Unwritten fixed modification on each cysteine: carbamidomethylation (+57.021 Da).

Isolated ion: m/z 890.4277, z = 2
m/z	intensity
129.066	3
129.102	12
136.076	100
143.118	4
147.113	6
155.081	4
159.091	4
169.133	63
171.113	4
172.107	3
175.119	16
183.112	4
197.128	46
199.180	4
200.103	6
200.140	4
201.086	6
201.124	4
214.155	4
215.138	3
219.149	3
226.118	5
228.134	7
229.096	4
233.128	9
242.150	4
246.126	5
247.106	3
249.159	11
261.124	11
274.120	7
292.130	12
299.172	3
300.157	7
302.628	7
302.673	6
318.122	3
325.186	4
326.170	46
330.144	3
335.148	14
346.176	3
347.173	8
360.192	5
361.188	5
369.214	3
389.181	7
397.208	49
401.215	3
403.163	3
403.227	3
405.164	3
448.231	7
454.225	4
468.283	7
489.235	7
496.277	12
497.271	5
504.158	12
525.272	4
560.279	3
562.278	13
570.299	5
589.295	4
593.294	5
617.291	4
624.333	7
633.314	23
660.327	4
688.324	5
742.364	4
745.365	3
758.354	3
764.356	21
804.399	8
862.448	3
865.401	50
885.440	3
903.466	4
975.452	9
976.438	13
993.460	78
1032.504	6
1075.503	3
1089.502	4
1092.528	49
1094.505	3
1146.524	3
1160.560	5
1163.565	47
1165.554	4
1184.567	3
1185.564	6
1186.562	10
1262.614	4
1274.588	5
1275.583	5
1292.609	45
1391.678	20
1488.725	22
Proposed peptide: GAYPVEAVQTMANICR
Confidence: near certain, 99%
Modified residues: only the fixed ones; Formula: C75H122N22O24S2; Intensity explained: 77%; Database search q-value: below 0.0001; Taxon: Echinococcus multilocularis
Ions assigned:
- Imm-Y, 136.076
- y8, 993.460
- int PV-CO, 169.133
- y7, 865.401
- y9, 1092.528
- int PVEA, 397.208
- y10, 1163.565
- int PVE, 326.170
- int PV, 197.128
- y11, 1292.609
- y5, 633.314
- y13, 1488.725
- y6, 764.356
- y12, 1391.678
- y1, 175.119
- y2, 335.148
- y4, 562.278
- y8-NH3, 976.438
- int PVEAV, 496.277
- b3, 292.130
- int YP, 261.124
- int YP-CO, 233.128
- y8-H2O, 975.452
- int VEA, 300.157
- b4, 389.181
- int VQ, 228.134
- y3, 448.231
- int YPVE, 489.235
- b3-H2O, 274.120
- int PVEAVQ, 624.333
- int EA, 201.086
- y11-NH3, 1275.583
- int YPV, 360.192
- y11-H2O, 1274.588
- b7, 688.324
- a4, 361.188
- a6, 589.295
- int AV, 171.113
- int AV-CO, 143.118
- int VQ-CO, 200.140
- b6, 617.291
- y2-NH3, 318.122
- y9-NH3, 1075.503
- int AVQ, 299.172
- b2, 129.066

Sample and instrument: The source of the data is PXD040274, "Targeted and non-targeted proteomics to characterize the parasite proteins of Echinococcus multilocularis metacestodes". The sample material stems from Echinococcus multilocularis. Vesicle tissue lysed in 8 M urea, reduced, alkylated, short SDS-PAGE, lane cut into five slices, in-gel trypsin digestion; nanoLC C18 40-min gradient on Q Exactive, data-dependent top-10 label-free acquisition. Recorded for this sample: material: metacestode vesicle tissue; method: nanoLC C18, Q Exactive, data-dependent label-free. The digesting enzyme was trypsin. Fragmentation: HCD.